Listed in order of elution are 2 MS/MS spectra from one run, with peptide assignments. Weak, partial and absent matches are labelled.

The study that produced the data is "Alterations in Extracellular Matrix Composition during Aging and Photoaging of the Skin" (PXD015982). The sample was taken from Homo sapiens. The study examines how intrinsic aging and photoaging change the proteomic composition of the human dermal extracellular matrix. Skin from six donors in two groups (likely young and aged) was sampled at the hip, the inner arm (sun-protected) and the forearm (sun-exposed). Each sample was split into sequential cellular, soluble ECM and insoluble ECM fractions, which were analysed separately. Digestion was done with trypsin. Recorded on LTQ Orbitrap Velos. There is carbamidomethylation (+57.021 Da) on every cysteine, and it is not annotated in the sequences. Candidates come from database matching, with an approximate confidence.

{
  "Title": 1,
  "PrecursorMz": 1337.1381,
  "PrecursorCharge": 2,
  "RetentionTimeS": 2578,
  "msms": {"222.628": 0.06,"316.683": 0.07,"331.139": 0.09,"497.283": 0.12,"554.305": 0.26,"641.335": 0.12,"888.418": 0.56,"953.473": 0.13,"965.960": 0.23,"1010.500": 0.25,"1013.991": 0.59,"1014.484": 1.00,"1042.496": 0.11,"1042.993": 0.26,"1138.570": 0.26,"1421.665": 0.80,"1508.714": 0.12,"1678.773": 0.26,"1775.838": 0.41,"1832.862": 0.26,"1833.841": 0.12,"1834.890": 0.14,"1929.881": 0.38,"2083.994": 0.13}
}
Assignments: 497.283: y5, 554.305: y6 +G, 641.335: y7 +S, 953.473: y11, 1010.500: y12 +G, 1138.570: y13 +Q, 1421.665: y16 +PGE, 1508.714: y17 +S, 1678.773: y19 +P(ox)G, 1775.838: y20 +P, 888.418: y20++, 1832.862: y21 +G, 1929.881: y22 +P, 1013.991: y23++ +P, 2083.994: y24 +G, 1042.496: y24++, 331.139: b4-H2O, 1014.484: y23++ 13C, 1042.993: y24++ 13C
ID: GFSGLQGPPGPP(ox)GSPGEQGPSGASGPAGPR
Conf.: tentative, 40%
Lower-ranked matches: none found

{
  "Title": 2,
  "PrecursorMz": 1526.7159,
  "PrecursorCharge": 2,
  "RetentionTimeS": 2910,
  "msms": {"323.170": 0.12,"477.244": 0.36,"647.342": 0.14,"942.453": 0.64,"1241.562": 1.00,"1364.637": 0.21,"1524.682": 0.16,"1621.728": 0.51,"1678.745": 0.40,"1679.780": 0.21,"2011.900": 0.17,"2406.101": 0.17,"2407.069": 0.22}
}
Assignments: 942.453: y10, 1241.562: y13 +P(ox)GE, 1524.682: y16 +PGE, 1621.728: y17 +P, 1678.745: y18 +G, 2406.101: y25, 1364.637: y29++, 647.342: b8, 323.170: internal PPGA, 477.244: internal PGPPGA
ID: GLPGPPGAP(ox)GPQGFQGPPGEP(ox)GEP(ox)GASGPMGPR
Conf.: speculative, 30%
Lower-ranked matches: none found